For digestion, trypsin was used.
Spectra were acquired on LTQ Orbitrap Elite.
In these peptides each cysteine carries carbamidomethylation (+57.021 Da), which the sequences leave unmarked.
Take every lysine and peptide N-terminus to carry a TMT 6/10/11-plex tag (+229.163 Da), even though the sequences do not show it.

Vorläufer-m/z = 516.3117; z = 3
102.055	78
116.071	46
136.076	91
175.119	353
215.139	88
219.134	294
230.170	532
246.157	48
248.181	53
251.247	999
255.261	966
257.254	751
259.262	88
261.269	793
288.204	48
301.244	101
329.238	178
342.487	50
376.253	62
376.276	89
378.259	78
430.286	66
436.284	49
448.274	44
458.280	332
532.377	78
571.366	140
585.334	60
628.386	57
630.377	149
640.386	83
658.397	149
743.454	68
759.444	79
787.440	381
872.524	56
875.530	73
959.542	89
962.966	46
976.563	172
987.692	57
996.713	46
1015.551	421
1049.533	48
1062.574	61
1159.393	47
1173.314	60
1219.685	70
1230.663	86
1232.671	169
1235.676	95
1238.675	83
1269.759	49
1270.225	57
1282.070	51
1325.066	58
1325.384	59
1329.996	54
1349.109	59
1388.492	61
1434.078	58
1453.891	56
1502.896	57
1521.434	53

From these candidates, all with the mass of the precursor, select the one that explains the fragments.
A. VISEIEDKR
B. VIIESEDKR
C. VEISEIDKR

C, VEISEIDKR.

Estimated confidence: almost certain
Assigned peaks: intact tag at 230.17 | b7 at 1015.55 | b5 at 787.44 | y1 at 175.12 | b2 at 458.28 | b1 at 329.24 | y6 at 976.56 | b4 at 658.40 | y3-NH3 at 630.38 | b3 at 571.37 | a1 at 301.24 | y6-NH3 at 959.54 | b4-H2O at 640.39 | a5 at 759.44 | Imm-E at 102.06 | y2 at 532.38 | y4-NH3 at 743.45 | a2 at 430.29